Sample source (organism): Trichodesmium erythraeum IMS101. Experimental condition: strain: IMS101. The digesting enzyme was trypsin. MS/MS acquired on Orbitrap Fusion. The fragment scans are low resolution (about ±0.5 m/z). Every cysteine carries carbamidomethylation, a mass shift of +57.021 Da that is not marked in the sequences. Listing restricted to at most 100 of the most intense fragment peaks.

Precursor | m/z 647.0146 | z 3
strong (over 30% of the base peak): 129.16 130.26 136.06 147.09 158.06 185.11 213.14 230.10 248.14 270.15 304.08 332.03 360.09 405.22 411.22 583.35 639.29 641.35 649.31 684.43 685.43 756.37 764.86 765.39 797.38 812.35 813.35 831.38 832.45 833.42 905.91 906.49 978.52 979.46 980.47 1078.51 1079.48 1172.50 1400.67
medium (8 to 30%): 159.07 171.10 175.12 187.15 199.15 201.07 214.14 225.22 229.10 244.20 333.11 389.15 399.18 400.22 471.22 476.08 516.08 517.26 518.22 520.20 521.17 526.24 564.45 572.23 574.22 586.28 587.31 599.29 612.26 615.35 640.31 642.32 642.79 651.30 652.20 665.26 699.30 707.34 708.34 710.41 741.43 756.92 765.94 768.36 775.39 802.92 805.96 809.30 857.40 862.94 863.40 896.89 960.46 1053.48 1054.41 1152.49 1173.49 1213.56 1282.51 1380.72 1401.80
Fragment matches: y1 at 147.09 | y2 at 248.14 | y3 at 411.22 | y4 at 526.24 | y5 at 639.29 | y6 at 768.36 | y12++ at 741.43 | y14++ at 862.94 | y15++ at 905.91 | b10++ at 586.28 | b11++ at 651.30 | b12++ at 707.34 | b13++ at 765.39 | y1-H2O at 129.16 | b2-NH3 at 199.15 | b6-NH3 at 710.41 | b15++ or y15-H2O++ at 896.89 | precursor-H2O+++ at 641.35 | Y immonium at 136.06
Possible peptides: {"KSNQLRPISFELDYTK": "high, 99%"}
Modified residues: none | Monoisotopic mass: 1938.0211 Da | Precursor mass error: +0.5 ppm | Intensity explained: 22% | Bonds covered: 9 of 15 | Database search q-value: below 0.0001 | Source protein: Ribonuclease PH (rph, Q113J5) | Location: 10-25 | Taxon: Trichodesmium erythraeum | Neutral mass: 1938.022 Da